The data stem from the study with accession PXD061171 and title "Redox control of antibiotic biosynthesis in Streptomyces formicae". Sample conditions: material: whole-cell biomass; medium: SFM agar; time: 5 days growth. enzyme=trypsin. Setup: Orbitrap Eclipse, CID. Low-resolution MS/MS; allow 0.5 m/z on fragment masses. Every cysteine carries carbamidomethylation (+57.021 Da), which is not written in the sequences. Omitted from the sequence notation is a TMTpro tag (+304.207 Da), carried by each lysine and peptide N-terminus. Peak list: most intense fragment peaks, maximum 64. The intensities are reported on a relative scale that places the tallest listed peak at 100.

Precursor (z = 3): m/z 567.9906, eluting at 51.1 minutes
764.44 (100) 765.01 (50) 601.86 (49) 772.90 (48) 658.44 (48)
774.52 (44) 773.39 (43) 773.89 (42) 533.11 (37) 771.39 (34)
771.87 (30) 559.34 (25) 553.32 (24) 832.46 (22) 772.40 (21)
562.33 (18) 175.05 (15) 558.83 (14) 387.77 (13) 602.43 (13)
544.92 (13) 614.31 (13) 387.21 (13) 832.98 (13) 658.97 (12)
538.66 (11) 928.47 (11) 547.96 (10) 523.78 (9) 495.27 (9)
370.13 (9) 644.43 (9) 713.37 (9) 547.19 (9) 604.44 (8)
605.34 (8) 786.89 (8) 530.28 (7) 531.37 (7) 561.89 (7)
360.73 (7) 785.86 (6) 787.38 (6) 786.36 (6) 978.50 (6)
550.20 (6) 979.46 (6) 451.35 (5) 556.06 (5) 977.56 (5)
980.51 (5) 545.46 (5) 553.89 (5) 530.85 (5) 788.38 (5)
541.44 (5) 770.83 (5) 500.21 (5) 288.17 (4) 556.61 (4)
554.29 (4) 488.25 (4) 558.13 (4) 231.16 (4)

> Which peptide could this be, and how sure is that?
RIAESQVNIPDR
Estimated confidence: confident, 99%
Also possible: n/a

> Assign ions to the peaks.
m/z 175.05: y1
m/z 231.16: b1^2
m/z 370.13: y3-NH3
m/z 387.21: y3
m/z 387.77: b4^2
m/z 495.27: b6^2
m/z 500.21: y4
m/z 544.92: b7^2
m/z 562.33: prec-H2O^3
m/z 601.86: b8^2
m/z 614.31: y5
m/z 658.44: b9^2
m/z 713.37: y6
m/z 764.44: b11^2
m/z 774.52: b4
m/z 928.47: y8

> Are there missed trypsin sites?
1 skipped, after R1.

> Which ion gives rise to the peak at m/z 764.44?
The peak at m/z 764.44 is the ion b11^2, which here means the first 11 residues (RIAESQVNIPD), charge 2+.